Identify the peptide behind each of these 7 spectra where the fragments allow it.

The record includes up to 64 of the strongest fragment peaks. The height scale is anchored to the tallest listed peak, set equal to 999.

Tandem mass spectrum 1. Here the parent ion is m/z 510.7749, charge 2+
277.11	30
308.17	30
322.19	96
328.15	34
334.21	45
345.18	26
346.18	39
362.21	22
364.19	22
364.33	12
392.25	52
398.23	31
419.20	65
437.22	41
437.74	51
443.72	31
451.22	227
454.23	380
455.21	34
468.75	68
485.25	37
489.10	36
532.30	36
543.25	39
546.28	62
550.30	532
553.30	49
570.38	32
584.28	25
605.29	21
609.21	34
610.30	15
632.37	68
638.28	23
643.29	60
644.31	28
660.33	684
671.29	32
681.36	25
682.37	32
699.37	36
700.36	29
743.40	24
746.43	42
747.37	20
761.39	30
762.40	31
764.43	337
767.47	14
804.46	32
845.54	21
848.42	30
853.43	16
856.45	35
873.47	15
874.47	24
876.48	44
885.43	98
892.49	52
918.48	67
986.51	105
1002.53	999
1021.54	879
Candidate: QQK(+86.04)VEFR
ID confidence: 0.90
Protein match: Sperm-associated antigen 7 (Spag7, Q7TNE3) | Protein positions: 43-49
Assigned peaks: y2 at 322.19; y6-H2O++ at 437.74; y3 at 451.22; b3-NH3 at 454.23; y4 at 550.30; b4-NH3 at 553.30; b5-H2O at 681.36; y5 at 764.43; y6 at 892.49

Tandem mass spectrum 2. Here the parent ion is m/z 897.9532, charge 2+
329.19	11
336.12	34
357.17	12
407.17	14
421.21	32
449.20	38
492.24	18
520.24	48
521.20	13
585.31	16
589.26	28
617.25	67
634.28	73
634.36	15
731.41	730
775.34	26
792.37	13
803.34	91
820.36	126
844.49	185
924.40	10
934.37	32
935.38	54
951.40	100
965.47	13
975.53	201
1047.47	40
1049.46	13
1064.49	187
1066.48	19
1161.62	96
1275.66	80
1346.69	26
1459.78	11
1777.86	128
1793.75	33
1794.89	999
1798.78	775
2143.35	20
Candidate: YGDLANWMIPGK(+72.02)MVK
ID confidence: 0.90
Protein match: Succinyl-CoA:3-ketoacid coenzyme A transferase 1, mitochondrial (Oxct1, Q9D0K2) | Protein positions: 407-421
Assigned peaks: b3 at 336.12; a4 at 421.21; b4 at 449.20; a5 at 492.24; b5 at 520.24; int PGK(+72.02)MV at 585.31; b6-NH3 at 617.25; b6 at 634.28; y5 at 634.36; y6 at 731.41; a7 at 792.37; b7-NH3 at 803.34; b7 at 820.36; y7 at 844.49; b8-NH3 at 934.37; b8 at 951.40; y8 at 975.53; b9 at 1064.49; y9 at 1161.62; y10 at 1275.66; y11 at 1346.69; y12 at 1459.78; p at 1794.89

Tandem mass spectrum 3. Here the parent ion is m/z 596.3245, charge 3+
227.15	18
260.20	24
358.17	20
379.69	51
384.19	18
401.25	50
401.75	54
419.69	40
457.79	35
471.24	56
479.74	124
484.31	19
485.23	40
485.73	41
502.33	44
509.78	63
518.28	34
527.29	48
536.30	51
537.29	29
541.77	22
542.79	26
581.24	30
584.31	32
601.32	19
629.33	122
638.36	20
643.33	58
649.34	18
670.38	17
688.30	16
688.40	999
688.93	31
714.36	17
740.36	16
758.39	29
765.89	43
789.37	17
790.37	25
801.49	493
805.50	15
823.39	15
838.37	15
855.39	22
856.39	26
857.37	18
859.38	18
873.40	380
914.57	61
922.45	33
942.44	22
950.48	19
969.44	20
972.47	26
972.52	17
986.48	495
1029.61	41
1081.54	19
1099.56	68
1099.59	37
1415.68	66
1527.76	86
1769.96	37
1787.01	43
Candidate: K(+86.04)NN(+0.98)GKEDLIWEILK
ID confidence: 0.30
Other possibilities: K(+86.04)N(+0.98)NGKEDLIWEILK 0.05
Assigned peaks, assuming the first: y2 at 260.20; b6++ at 379.69; y6++ at 401.25; y7++ at 457.79; y4-H2O at 484.31; b8-NH3++ at 485.23; b8-NH3++ 13C at 485.73; y4 at 502.33; b9-NH3++ at 541.77; b5 at 629.33; b10++ at 643.33; y5 at 688.40; b6-H2O at 740.36; y6 at 801.49; b7-H2O at 855.39; b7 at 873.40; y7 at 914.57; b8-NH3 at 969.44; b8 at 986.48; b9 at 1099.56; b12 at 1527.76

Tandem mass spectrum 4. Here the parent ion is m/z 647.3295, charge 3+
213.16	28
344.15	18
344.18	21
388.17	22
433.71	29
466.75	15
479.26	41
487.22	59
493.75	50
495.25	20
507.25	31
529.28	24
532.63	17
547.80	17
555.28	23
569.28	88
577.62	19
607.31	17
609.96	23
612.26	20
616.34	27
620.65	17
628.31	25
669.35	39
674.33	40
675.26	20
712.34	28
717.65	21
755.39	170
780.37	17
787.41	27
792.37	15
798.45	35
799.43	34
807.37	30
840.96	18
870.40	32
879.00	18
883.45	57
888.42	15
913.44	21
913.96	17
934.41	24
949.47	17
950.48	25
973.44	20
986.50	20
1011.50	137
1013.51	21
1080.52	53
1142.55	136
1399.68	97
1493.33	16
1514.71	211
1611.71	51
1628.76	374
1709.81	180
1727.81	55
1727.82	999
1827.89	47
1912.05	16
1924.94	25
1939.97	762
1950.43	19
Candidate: LVVNDGK(+72.02)MGAQSVYHLH
ID confidence: 0.90
Protein match: Adenosine 5'-monophosphoramidase HINT2 (Hint2, Q9D0S9) | Protein positions: 133-149
Assigned peaks: b2 at 213.16; int MGAQ at 388.17; y7-NH3++ at 433.71; int NDGK(+72.02) at 487.22; b9++ at 493.75; b10++ at 529.28; y4 at 569.28; b12-NH3++ at 628.31; y6 at 755.39; b7 at 798.45; y7 at 883.45; y16++ at 913.96; b9 at 986.50; y9 at 1011.50; y10 at 1142.55; y12 at 1399.68; y13 at 1514.71; y14-NH3 at 1611.71; y14 at 1628.76; y15-H2O at 1709.81; y15 at 1727.82; p at 1939.97

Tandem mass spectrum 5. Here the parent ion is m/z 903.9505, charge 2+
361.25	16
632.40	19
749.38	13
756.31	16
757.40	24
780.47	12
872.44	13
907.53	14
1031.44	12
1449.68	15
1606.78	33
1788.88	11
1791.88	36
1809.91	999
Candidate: SLGVGEK(+86.04)DWTSSVEAR
ID confidence: 0.35
Assigned peaks: y7 at 749.38; b7 at 757.40; b8 at 872.44; y14 at 1606.78

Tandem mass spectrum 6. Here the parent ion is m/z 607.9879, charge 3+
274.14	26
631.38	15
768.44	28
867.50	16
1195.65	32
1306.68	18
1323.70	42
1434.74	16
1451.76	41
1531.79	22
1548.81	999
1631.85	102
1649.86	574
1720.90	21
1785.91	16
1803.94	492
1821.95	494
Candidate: TATPQQAQEVHEK(+86.04)LR
ID confidence: 0.85
Protein match: Triosephosphate isomerase (Tpi1, P17751) | Protein positions: 176-190
Assigned peaks: b3 at 274.14; y4 at 631.38; y5 at 768.44; y6 at 867.50; y9 at 1195.65; y10-NH3 at 1306.68; y10 at 1323.70; y11-NH3 at 1434.74; y11 at 1451.76; y12-NH3 at 1531.79; y12 at 1548.81; y13-H2O at 1631.85; y13 at 1649.86; y14 at 1720.90; p at 1821.95

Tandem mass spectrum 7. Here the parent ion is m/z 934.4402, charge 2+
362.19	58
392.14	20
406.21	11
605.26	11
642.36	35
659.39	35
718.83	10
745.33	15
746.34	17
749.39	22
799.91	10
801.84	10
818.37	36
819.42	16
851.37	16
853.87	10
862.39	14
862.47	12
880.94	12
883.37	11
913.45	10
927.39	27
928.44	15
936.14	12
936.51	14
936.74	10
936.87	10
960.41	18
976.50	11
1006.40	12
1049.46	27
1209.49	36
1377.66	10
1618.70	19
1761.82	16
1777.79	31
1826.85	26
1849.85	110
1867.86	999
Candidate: FEDVGGNDATLK(+86.04)EVC(+57.02)K
ID confidence: 0.30
Other possibilities: FEDVGGNDATLKEVC(+57.02)K(+86.04) 0.05
The peaks do not settle the modification site.
Assigned peaks, assuming the first: b3 at 392.14; y3 at 406.21; b6 at 605.26; y5 at 749.39; y6 at 862.47; b10 at 1006.40; y12 at 1377.66; p at 1867.86

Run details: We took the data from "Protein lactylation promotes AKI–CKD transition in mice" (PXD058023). Source species: Mus musculus. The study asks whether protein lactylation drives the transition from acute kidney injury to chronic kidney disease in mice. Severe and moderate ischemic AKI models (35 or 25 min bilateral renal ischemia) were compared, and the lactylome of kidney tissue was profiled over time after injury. The peptides come from proteins digested with trypsin. The experiment used timsTOF Pro as its mass spectrometer. Multiply charged fragments may be listed at their singly charged m/z, since the data were charge-deconvoluted.